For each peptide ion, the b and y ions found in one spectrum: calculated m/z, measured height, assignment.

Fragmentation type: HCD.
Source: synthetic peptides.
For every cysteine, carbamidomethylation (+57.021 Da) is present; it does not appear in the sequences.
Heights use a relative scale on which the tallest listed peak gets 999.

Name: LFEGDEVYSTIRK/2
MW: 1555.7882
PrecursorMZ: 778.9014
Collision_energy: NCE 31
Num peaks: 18
147.113 246 y(1)
261.160 767 b(2)
303.214 116 y(2)
390.202 130 b(3)
416.298 87 y(3)
517.346 145 y(4)
562.251 72 b(5)
584.304 261 y(10) 2+
604.378 463 y(5)
648.825 463 y(11) 2+
722.359 420 y(12) 2+
767.441 999 y(6)
866.509 405 y(7)
995.552 333 y(8)
1110.579 217 y(9)
1167.600 753 y(10)
1296.643 927 y(11)
1443.711 101 y(12)

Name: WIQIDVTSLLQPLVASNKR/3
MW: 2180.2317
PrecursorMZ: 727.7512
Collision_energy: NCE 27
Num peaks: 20
175.119 230 y(1)
300.171 154 b(2)
428.229 230 b(3)
442.769 230 y(8) 2+
563.341 77 y(10) 2+
575.326 154 y(5)
656.340 154 b(5)
663.399 154 y(12) 2+
674.394 154 y(6)
713.922 307 y(13) 2+
763.457 230 y(14) 2+
820.970 384 y(15) 2+
877.512 461 y(16) 2+
884.531 999 y(8)
941.541 615 y(17) 2+
943.488 77 b(8)
998.083 77 y(18) 2+
1012.590 384 y(9)
1125.674 154 y(10)
1325.790 77 y(12)

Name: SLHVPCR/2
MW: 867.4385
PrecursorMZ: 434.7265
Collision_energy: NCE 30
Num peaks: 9
175.119 80 y(1)
201.123 20 b(2)
334.668 529 y(5) 2+
338.182 380 b(3)
391.211 30 y(6) 2+
432.202 999 y(3)
437.251 60 b(4)
531.271 490 y(4)
668.330 290 y(5)

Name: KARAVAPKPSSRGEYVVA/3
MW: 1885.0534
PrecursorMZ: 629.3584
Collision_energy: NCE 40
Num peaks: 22
189.123 460 y(2)
263.677 20 b(5) 2+
299.195 80 b(6) 2+
347.722 250 b(7) 2+
356.240 150 b(3)
411.769 180 b(8) 2+
427.278 70 b(4)
460.295 50 b(9) 2+
526.346 200 b(5)
597.383 959 b(6)
625.378 110 b(12) 2+
653.889 40 b(13) 2+
694.436 90 b(7)
718.410 999 b(14) 2+
799.942 989 b(15) 2+
822.531 400 b(8)
849.476 440 b(16) 2+
880.452 20 y(8)
899.010 20 b(17) 2+
967.484 70 y(9)
1064.537 440 y(10)
1192.632 10 y(11)

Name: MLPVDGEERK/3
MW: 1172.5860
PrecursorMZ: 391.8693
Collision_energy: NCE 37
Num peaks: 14
147.113 90 y(1)
152.111 10 y(2) 2+
245.132 100 b(2)
303.214 160 y(2)
309.664 90 y(5) 2+
367.177 70 y(6) 2+
416.712 30 y(7) 2+
432.257 340 y(3)
465.238 60 y(8) 2+
561.299 40 y(4)
618.321 839 y(5)
733.348 999 y(6)
832.416 490 y(7)
929.469 20 y(8)

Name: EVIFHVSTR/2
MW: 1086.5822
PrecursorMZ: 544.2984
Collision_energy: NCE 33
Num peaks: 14
175.119 120 y(1)
229.118 230 b(2)
276.167 20 y(2)
300.167 230 y(5) 2+
342.202 70 b(3)
363.199 140 y(3)
373.701 230 y(6) 2+
430.243 330 y(7) 2+
462.267 250 y(4)
479.777 30 y(8) 2+
599.326 360 y(5)
626.330 20 b(5)
746.394 999 y(6)
859.478 659 y(7)

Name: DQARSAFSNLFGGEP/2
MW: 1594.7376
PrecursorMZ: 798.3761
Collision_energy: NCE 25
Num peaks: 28
116.071 999 y(1)
244.093 410 b(2)
245.113 50 y(2)
302.135 40 y(3)
315.130 20 b(3)
359.156 180 y(4)
471.231 110 b(4)
489.225 230 b(9) 2+
506.225 170 y(5)
545.767 699 b(10) 2+
558.263 50 b(5)
619.309 430 y(6)
629.300 190 b(6)
647.812 230 b(12) 2+
676.323 470 b(13) 2+
676.833 230 y(13) 2+
733.352 20 y(7)
740.844 599 b(14) 2+
776.369 420 b(7)
820.384 30 y(8)
863.401 140 b(8)
977.444 350 b(9)
1090.528 919 b(10)
1237.596 619 b(11)
1294.617 190 b(12)
1351.639 190 b(13)
1352.659 110 y(13)
1480.682 539 b(14)

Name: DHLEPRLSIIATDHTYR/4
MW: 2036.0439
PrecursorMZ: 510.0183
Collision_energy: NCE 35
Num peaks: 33
175.119 170 y(1)
253.093 999 b(2)
288.648 340 y(4) 2+
338.182 160 y(2)
346.162 90 y(5) 2+
366.177 260 b(3)
374.690 20 b(6) 2+
396.685 120 y(6) 2+
431.233 20 b(7) 2+
432.204 120 y(7) 2+
439.230 539 y(3)
474.749 110 b(8) 2+
488.746 60 y(8) 2+
495.220 150 b(4)
514.951 410 y(13) 3+
531.291 210 b(9) 2+
545.288 10 y(9) 2+
557.965 80 y(14) 3+
576.289 370 y(4)
587.833 110 b(10) 2+
595.660 210 y(15) 3+
623.351 70 b(11) 2+
645.346 10 y(11) 2+
673.875 40 b(12) 2+
691.316 190 y(5)
731.388 40 b(13) 2+
771.923 100 y(13) 2+
792.363 190 y(6)
863.401 220 y(7)
948.490 40 b(8)
976.485 40 y(8)
1061.574 70 b(9)
1174.658 10 b(10)

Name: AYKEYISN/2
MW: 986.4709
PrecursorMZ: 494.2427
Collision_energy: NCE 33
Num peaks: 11
133.061 999 y(1)
220.093 669 y(2)
235.108 80 b(2)
333.177 40 y(3)
363.203 70 b(3)
492.245 220 b(4)
655.309 310 b(5)
753.378 210 y(6)
768.393 100 b(6)
855.425 30 b(7)
916.441 30 y(7)

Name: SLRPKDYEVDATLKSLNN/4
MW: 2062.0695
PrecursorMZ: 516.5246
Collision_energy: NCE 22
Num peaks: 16
133.061 999 y(1)
201.123 83 b(2)
247.104 83 y(2)
357.224 83 b(3)
425.551 83 b(11) 3+
459.233 125 b(12) 3+
488.259 42 y(9) 2+
495.256 208 b(8) 2+
544.790 208 b(9) 2+
568.637 83 b(15) 3+
575.315 125 y(5)
602.314 708 y(11) 2+
637.822 916 b(11) 2+
644.346 375 b(17) 3+
688.346 500 b(12) 2+
744.888 208 b(13) 2+

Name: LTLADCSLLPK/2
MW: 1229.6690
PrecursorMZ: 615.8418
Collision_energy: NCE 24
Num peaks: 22
147.113 50 y(1)
215.139 799 b(2)
244.166 999 y(2)
328.223 100 b(3)
357.250 210 y(3)
399.260 140 b(4)
416.715 20 y(7) 2+
452.234 30 y(8) 2+
470.334 30 y(4)
508.776 779 y(9) 2+
514.287 70 b(5)
557.366 70 y(5)
559.300 210 y(10) 2+
674.318 10 b(6)
717.396 200 y(6)
761.350 20 b(7)
832.423 659 y(7)
874.434 80 b(8)
903.460 929 y(8)
987.518 110 b(9)
1016.544 829 y(9)
1117.592 130 y(10)

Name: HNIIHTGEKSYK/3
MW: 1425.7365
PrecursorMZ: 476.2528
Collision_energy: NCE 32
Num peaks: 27
147.113 420 y(1)
252.109 609 b(2)
308.172 539 b(5) 2+
310.176 170 y(2)
356.187 20 y(6) 2+
358.696 170 b(6) 2+
365.193 709 b(3)
387.206 50 b(7) 2+
397.208 200 y(3)
406.711 200 y(7) 2+
451.728 80 b(8) 2+
475.241 190 y(8) 2+
478.277 999 b(4)
515.775 130 b(9) 2+
525.303 160 y(4)
531.783 90 y(9) 2+
559.291 130 b(10) 2+
588.325 80 y(10) 2+
615.336 140 b(5)
640.823 160 b(11) 2+
645.346 230 y(11) 2+
654.346 70 y(5)
711.367 410 y(6)
812.415 589 y(7)
902.448 80 b(8)
949.474 170 y(8)
1062.558 50 y(9)

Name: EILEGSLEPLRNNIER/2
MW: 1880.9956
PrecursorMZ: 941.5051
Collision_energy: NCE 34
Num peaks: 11
175.119 999 y(1)
243.134 818 b(2)
356.218 182 b(3)
506.288 908 y(8) 2+
629.314 91 b(6)
645.331 182 y(5)
699.378 999 y(12) 2+
820.442 182 y(14) 2+
876.984 272 y(15) 2+
1011.569 182 y(8)
1707.891 182 b(15)